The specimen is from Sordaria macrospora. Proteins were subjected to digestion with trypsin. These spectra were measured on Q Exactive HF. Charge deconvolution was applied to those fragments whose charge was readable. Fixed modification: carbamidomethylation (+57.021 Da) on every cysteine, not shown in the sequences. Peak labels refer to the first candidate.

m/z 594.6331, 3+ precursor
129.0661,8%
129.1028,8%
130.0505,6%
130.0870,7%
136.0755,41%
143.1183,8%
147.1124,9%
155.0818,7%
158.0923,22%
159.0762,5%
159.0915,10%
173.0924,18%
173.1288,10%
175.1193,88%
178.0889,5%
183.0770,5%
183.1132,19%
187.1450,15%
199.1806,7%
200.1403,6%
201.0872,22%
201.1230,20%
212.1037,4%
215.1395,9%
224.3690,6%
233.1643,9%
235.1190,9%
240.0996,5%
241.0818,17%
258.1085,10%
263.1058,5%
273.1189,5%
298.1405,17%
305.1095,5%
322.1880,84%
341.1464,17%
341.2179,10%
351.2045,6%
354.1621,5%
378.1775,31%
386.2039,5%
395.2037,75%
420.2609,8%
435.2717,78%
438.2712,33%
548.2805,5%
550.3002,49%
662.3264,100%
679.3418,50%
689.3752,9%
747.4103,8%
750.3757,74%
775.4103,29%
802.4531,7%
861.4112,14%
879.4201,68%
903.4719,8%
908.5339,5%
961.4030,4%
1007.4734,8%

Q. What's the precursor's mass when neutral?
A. Computed: 1780.877 Da. Method: (m/z − 1.00728) × 3.

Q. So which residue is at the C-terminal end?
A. Arginine, symbol R.

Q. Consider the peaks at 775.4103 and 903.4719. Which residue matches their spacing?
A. Here the gap is 128.0616, a match for glutamine (Q) with its residue mass of 128.0586.

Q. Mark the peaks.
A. y1+ +R = 175.12, y3+ +LF = 435.27, y4+ +D = 550.30, y5+ +E = 679.34, y6+ +A = 750.38, y7+ +E = 879.42, y8+ +Q = 1007.47, b3+ +IAH = 322.19, b5+ +PE = 548.28, b6+ +N = 662.33, b7+ +L = 775.41, b8+ +Q = 903.47, y1-NH3+ = 158.09, y7-H2O+ = 861.41, a7+ = 747.41, internal EA-CO = 173.09, internal EA-H2O = 183.08, internal EA = 201.09, internal HP = 235.12, internal QE-H2O = 240.10, internal QE = 258.11, internal PEN = 341.15

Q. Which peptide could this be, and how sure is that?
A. IAHPENLQEAEDLFR, 99%